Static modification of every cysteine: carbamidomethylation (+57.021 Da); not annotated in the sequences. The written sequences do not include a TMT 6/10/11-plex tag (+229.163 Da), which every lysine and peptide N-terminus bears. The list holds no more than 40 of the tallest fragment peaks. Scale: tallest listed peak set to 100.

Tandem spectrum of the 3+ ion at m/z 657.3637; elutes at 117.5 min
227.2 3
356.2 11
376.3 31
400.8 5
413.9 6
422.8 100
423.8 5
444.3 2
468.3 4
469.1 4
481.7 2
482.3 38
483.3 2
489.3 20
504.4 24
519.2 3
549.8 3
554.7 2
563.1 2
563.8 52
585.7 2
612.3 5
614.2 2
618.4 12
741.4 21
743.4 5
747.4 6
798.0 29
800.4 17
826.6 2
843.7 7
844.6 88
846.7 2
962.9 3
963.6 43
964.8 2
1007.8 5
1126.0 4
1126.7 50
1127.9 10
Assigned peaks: 376.3 y_1 | 400.8 b_6++ | 422.8 y_5++ | 444.3 b_2 | 482.3 b_7++ | 489.3 y_2 | 504.4 y_6++ | 563.8 b_8++ | 585.7 y_7++ | 614.2 y_8++ | 618.4 y_3 | 741.4 b_11++ | 743.4 b_5 | 747.4 y_4 | 798.0 b_12++ | 800.4 b_6 | 826.6 y_5-H2O | 844.6 y_5 | 963.6 b_7 | 964.8 b_7 13C | 1007.8 y_6 | 1126.7 b_8 | 1127.9 b_8 13C
Assignment: TLPAMGYYPEQ[Deamidated]IK, 0.99
Theoretical neutral mass: 1969.0636 Da | Error: +2.9 ppm | Matched intensity: 89% | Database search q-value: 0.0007 | Source protein: Cobalamin synthesis protein P47K (PAPYR_6463, A0ABQ8UME8) | Residues: 931-943 | Precursor neutral mass: 1969.069 Da | Order not fixed by the main ion series: T1-L2, P3-M5

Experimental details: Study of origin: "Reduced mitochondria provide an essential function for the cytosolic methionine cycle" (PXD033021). Taxonomy: Paratrimastix pyriformis. enzyme=trypsin. Instrument: Orbitrap Fusion; fragmentation: CID. MS2 resolution: low (0.5 m/z tolerance).